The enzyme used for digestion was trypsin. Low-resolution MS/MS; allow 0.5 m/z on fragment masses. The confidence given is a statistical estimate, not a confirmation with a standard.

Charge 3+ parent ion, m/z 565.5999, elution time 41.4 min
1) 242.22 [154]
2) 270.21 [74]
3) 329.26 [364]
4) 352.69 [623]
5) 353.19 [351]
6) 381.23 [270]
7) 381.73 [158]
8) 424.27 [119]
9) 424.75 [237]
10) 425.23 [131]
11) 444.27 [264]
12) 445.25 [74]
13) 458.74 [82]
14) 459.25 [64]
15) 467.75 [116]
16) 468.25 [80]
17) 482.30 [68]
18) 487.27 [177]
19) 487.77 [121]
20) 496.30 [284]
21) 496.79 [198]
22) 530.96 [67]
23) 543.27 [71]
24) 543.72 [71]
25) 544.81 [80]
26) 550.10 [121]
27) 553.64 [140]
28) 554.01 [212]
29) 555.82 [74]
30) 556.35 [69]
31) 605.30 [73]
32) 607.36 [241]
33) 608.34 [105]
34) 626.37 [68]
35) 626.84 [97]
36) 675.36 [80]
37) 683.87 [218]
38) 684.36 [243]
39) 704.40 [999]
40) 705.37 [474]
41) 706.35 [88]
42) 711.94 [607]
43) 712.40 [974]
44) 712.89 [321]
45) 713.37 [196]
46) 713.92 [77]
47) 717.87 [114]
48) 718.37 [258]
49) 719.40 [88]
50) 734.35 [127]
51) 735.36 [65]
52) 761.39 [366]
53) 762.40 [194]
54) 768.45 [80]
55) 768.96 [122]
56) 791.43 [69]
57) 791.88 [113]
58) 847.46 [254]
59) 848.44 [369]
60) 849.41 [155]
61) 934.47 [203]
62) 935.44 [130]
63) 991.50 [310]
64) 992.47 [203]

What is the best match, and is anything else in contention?
IFRDGEESGPYDGPR
Certainty: confident

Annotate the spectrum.
329.26 [y3] | 352.69 [y6++] | 381.23 [y7++] | 424.27 [b7++] | 444.27 [y4] | 445.25 [y4 iso1] | 458.74 [b8-H2O++] | 467.75 [b8++] | 487.27 [b9-H2O++] | 496.30 [b9++] | 544.81 [b10++ or y10-H2O++] | 554.01 [y10++] | 607.36 [y5] | 608.34 [y5 iso1] | 626.37 [b11++] | 683.87 [b12++] | 704.40 [y6] | 705.37 [y6 iso1] | 712.40 [b13++] | 717.87 [y13++] | 718.37 [b6] | 719.40 [b6 iso1] | 761.39 [y7] | 762.40 [y7 iso1] | 791.43 [y14++] | 847.46 [b7] | 848.44 [y8] | 849.41 [y8 iso1] | 934.47 [b8] | 935.44 [b8 iso1] | 991.50 [b9] | 992.47 [b9 iso1]